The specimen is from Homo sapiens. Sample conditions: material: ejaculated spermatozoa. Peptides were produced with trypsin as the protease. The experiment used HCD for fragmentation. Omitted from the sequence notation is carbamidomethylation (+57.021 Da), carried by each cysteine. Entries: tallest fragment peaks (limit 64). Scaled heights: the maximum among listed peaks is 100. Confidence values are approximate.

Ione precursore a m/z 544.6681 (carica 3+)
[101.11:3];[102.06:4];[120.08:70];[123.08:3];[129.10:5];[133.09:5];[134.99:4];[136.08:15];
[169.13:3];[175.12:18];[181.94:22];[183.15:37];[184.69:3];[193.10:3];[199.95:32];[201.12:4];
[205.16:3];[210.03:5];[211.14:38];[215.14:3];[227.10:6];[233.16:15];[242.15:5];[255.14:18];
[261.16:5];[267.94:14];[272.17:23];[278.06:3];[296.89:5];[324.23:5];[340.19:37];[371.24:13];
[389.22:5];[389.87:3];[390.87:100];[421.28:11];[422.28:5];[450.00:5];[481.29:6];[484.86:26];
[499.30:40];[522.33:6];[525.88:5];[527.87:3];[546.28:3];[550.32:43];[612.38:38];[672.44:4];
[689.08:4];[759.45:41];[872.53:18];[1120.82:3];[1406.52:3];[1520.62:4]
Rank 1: PLPLEPLLFLQVPR [99%]
PTMs: none
Error: +0.9 ppm
Source protein: Testis-expressed protein 47 (TEX47, Q8TBZ9)
Protein positions: 14-27
Precursor neutral mass: 1630.982 Da
What each peak is:
[101.11:3] [?];[102.06:4] [Imm-E];[120.08:70] [Imm-F];[123.08:3] [?];[129.10:5] [?];[133.09:5] [?];[134.99:4] [?];[136.08:15] [?];
[169.13:3] [?];[175.12:18] [y1];[181.94:22] [?];[183.15:37] [a2];[184.69:3] [?];[193.10:3] [?];[199.95:32] [?];[201.12:4] [?];
[205.16:3] [?];[210.03:5] [?];[211.14:38] [b2];[215.14:3] [?];[227.10:6] [internal EP];[233.16:15] [internal LF-28];[242.15:5] [internal LQ];[255.14:18] [y2-17];
[261.16:5] [internal LF];[267.94:14] [?];[272.17:23] [y2];[278.06:3] [?];[296.89:5] [?];[324.23:5] [internal LPL];[340.19:37] [internal PLE];[371.24:13] [y3];
[389.22:5] [internal FLQ];[389.87:3] [?];[390.87:100] [?];[421.28:11] [b4];[422.28:5] [?];[450.00:5] [?];[481.29:6] [y4-18];[484.86:26] [?];
[499.30:40] [y4];[522.33:6] [a5];[525.88:5] [?];[527.87:3] [?];[546.28:3] [?];[550.32:43] [b5];[612.38:38] [y5];[672.44:4] [?];
[689.08:4] [?];[759.45:41] [y6];[872.53:18] [y7];[1120.82:3] [?];[1406.52:3] [?];[1520.62:4] [?]